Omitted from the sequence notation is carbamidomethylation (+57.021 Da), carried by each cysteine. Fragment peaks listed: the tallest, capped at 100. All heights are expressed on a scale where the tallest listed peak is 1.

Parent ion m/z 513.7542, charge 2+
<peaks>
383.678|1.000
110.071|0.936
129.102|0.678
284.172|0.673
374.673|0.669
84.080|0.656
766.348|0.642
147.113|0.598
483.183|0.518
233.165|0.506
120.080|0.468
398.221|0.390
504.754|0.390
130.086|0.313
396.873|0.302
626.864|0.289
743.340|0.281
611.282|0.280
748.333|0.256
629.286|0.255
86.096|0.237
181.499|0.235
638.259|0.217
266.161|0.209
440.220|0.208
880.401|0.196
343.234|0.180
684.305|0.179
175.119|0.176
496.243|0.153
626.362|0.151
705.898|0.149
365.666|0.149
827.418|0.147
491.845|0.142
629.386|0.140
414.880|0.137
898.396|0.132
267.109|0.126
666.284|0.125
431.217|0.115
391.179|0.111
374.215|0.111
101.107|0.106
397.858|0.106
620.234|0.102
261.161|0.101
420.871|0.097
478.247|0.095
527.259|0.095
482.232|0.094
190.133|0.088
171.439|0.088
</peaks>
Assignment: FLHETDHK, secure
Chemical formula: C46H67N13O14; Calculated mass: 1025.4930 Da; Mass error: +0.8 ppm; Share of listed intensity explained: 74%; Cleavages seen: 6 of 7; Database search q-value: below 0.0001; Organism: Toxoplasma gondii; Residues whose order the peaks leave open: T5-D6
Fragment annotation: [(383.68, "y6++"), (110.07, "imm H"), (129.10, "y1-H2O"), (284.17, "y2"), (374.67, "y6-H2O++"), (84.08, "imm K-NH3"), (766.35, "y6"), (147.11, "y1"), (483.18, "int. HETD"), (233.17, "a2"), (120.08, "imm F"), (398.22, "b3"), (504.75, "parent-H2O++"), (130.09, "y1-NH3"), (743.34, "b6"), (611.28, "y5-H2O"), (748.33, "y6-H2O"), (629.29, "y5"), (86.10, "imm L/I"), (266.16, "y2-H2O"), (440.22, "y7++"), (880.40, "b7"), (267.11, "int. HE"), (431.22, "y7-H2O++"), (101.11, "imm K"), (261.16, "b2"), (527.26, "b4"), (482.23, "y4-H2O")]

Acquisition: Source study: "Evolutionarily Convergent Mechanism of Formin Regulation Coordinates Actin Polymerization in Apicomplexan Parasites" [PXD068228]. Species of origin: Toxoplasma gondii ME49. Recorded for this sample: strain: ME49; extract: in-gel tryptic digest. The protease here was trypsin. MS/MS acquired on Orbitrap Eclipse.